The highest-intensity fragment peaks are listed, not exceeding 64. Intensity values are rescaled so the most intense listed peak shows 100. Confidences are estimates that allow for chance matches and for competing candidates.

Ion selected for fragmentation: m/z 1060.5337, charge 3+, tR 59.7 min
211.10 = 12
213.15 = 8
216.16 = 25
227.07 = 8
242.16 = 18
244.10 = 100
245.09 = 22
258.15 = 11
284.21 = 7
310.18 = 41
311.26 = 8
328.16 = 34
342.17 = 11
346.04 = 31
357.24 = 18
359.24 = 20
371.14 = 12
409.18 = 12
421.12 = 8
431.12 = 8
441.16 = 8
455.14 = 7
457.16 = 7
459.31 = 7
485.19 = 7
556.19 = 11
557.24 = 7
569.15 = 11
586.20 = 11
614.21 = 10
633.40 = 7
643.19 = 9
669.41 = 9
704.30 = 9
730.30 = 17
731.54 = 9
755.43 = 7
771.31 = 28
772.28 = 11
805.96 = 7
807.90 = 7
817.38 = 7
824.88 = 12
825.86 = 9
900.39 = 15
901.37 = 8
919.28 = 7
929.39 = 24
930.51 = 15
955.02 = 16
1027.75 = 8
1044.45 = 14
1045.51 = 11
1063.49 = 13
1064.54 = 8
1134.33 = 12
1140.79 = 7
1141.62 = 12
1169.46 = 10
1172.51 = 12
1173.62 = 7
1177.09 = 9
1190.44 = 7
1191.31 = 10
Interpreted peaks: 359.24 [y3], 771.31 [y7], 929.39 [y9], 1044.45 [y10], 1172.51 [y11], 1027.75 [y19 2+], 1134.33 [y21 2+], 1190.44 [y22 2+], 346.04 [b3], 459.31 [b4], 556.19 [b5], 669.41 [b6], 805.96 [b14 2+], 342.17 [y3-NH3], 213.15 [b2-H2O], 328.16 [b3-H2O], 441.16 [b4-H2O], 431.12 [a4], 772.28 [y7 iso1], 930.51 [y9 iso1], 1045.51 [y10 iso1], 1173.62 [y11 iso1]
Sequences that fit:
1. ETDLPIMLNVSMHEQGVLQDGTPLSDALR (almost certain, 99%)
Modified residues: none | Elemental formula: C135H223N37O47S2 | Bonds covered: 13 of 28 | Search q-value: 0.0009 | Organism: Bacillus subtilis | Neutral mass: 3178.579 Da

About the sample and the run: organism=Bacillus subtilis subsp. subtilis NCIB 3610 = ATCC 6051 = DSM 10. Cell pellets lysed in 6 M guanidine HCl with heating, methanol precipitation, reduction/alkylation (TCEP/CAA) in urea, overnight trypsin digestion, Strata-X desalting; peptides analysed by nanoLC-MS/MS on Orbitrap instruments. Sample conditions: strain: NCIB 3610; material: pellicle biofilm cells; time: 32 h. The protease used was trypsin. Fragmentation type: HCD. Low-resolution MS/MS; allow 0.5 m/z on fragment masses.